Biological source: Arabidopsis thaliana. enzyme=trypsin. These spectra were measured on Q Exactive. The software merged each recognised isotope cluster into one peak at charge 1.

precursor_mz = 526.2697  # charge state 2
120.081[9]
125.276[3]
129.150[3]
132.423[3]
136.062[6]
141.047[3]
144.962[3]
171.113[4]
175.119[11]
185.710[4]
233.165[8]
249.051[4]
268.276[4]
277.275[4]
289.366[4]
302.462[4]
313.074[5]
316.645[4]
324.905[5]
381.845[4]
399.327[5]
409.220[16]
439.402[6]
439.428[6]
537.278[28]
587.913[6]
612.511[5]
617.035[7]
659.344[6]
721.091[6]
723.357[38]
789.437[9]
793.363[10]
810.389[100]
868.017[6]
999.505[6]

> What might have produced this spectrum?
* AGLSWQSFR - confident, 99%

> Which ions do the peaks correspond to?
imm. F: 120.081
internal GL: 171.113
y1: 175.119
y3: 409.220
y4: 537.278
y5: 723.357
y6-NH3: 793.363
y6: 810.389